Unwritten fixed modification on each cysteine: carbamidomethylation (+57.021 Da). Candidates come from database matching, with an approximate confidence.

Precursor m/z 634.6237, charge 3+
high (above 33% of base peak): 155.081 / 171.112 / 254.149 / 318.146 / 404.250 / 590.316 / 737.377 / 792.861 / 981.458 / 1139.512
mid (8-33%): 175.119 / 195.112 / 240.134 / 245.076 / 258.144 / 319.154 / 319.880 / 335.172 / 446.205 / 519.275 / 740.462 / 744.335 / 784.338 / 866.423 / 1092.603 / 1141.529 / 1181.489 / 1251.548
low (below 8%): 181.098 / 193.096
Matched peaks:
ion	m/z
internal-PG	155.081
b2	171.112
internal-DE	245.076
b3-CH4SO	254.149
y2-H2O	258.144
b3	318.146
y3	404.250
internal-PGYQ	446.205
y4	519.275
y5	590.316
y6	737.377
y13++	744.335
y14-NH3++	784.338
y14++	792.861
y7	866.423
y8	981.458
y10	1139.512
Candidate: GLM(+15.99)PGYQSADEFADKEK
Assignment confidence: firm
Modifications: oxidation on M3
Chemical formula: C82H124N20O30S
Precursor mass error: -1.1 ppm
Matched intensity: 80%
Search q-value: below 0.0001
Protein match: Cbb3-type cytochrome c oxidase subunit (ccoP1, Q9I3G5)
Residues: 84-100
Stretches of unproven order: G1-L2, G5-Q7, S8-A9, K15-K17

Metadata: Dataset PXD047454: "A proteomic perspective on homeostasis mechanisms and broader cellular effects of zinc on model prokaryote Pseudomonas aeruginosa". The analysed material came from Pseudomonas aeruginosa PAO1. The sample: material: cells; medium: M9 minimal medium; time: 16 h (mid-log phase). Proteins were proteolysed with trypsin. Instrument | Q Exactive.